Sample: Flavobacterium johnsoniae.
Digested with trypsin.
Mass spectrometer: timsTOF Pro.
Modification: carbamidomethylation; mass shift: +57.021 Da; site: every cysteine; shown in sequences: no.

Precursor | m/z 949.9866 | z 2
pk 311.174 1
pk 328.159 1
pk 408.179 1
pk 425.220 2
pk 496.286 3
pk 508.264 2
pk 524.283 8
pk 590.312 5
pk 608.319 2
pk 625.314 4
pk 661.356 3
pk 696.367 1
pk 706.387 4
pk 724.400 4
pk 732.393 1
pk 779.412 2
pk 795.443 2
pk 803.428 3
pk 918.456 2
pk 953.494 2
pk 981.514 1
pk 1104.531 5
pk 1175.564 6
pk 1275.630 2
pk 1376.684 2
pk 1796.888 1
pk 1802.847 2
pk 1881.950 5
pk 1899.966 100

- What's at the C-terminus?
  Lysine (K)

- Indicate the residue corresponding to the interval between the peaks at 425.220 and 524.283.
  Taking the difference yields 99.063, in agreement with valine (V), residue mass 99.068.

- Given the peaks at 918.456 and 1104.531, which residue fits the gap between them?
  The step is 186.075; tryptophan (W) has residue mass 186.079 and matches it.

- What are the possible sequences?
  PVNNVTVAWDAAATNEVK
Estimated confidence: confident

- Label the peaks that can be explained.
  311.174 [b3]; 425.220 [b4]; 496.286 [a5]; 524.283 [b5]; 590.312 [y5]; 661.356 [y6]; 706.387 [b7-H2O]; 724.400 [b7]; 732.393 [y7]; 795.443 [b8]; 803.428 [y8]; 918.456 [y9]; 981.514 [b9]; 1104.531 [y10]; 1175.564 [y11]